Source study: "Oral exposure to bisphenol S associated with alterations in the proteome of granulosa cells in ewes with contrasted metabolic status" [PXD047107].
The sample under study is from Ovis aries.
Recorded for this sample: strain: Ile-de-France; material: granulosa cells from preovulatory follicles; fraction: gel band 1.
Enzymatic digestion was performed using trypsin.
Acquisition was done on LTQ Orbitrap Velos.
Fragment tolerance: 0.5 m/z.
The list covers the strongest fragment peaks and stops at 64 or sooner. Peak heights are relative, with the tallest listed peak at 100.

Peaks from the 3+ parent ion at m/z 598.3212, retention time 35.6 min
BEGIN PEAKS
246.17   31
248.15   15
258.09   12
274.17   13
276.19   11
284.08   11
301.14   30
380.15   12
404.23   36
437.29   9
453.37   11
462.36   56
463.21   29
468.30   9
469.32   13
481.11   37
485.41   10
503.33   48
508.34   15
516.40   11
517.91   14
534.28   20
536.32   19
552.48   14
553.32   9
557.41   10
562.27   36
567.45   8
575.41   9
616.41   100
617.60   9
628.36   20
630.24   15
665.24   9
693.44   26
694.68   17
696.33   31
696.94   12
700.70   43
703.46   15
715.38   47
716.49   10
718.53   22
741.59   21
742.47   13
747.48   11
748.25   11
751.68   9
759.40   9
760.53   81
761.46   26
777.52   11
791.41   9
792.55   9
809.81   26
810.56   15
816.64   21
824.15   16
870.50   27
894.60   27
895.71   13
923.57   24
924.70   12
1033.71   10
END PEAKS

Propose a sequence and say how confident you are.
C(+71.04)VKPEIEYGKLSVEK
Chance of being right: 90%

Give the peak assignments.
y7 or y13^2 (760.53) | y4 (462.36) | a2 (246.17) | y12^2 (696.33) | b7 (870.50) | y8 (923.57) | b5 (628.36) | b14^2 (824.15) | y6 (703.46) | b8-H2O^2 (508.34) | b2 (274.17) | y8 iso1 (924.70) | y2 (276.19) | y5-H2O (557.41) | y5 (575.41) | b13^2 (759.40)

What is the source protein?
Complement component 4 binding protein alpha (C4BPA, A0AC11EDG7), residues 506 to 520; it is shared, with other genes numbering 2.

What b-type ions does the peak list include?
b2, b5, b7, b13 and b14.